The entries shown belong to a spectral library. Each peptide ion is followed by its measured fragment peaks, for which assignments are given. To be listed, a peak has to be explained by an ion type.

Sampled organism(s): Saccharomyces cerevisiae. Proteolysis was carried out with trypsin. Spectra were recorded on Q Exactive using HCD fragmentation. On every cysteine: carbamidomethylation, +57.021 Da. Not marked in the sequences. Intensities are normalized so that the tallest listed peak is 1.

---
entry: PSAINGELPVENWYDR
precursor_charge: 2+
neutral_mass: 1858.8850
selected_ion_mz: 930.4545
mz: [136.075,159.091,175.118,185.093,238.119,256.129,299.172,341.217,369.213,466.233,523.253,639.284,652.296,669.318,753.327,765.367,782.407,882.370,1078.497,1191.583,1320.615,1377.648,1474.656,1491.695,1604.756]
rel: [0.070,0.079,0.120,0.074,0.166,0.386,0.074,0.231,0.153,0.089,0.107,0.068,0.125,0.102,0.077,0.086,0.157,0.107,1.000,0.328,0.093,0.331,0.079,0.350,0.078]
ann: ["Imm-Y","Imm-W","y1","b2","b3-H2O","b3","internal-AIN","a4","b4","b5-NH3","b6-NH3","y4","b7-NH3","b7","y5","b8-NH3","b8","y6","y8","y9","y10","y11","y12-NH3","y12","y13"]
Estimated confidence: 0.99

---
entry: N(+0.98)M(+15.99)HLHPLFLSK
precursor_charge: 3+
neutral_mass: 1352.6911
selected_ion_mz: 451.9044
mz: [110.072,120.081,129.103,130.087,147.113,234.145,352.721,358.216,400.129,413.561,430.573,430.710,494.297,504.245,513.213,546.322,607.382,650.274,704.434,841.495]
rel: [0.346,0.175,0.479,0.312,0.348,0.331,1.000,0.153,0.113,0.129,0.268,0.121,0.473,0.118,0.124,0.236,0.215,0.204,0.480,0.111]
ann: ["Imm-H","Imm-F","y1-H2O","y1-NH3","y1","y2","y6++","internal-PLF","b3","y10+++","precursor-CH4SO+++","b7++","y4","b8++","b4","y9++","y5","b5","y6","y7"]
Estimated confidence: 0.99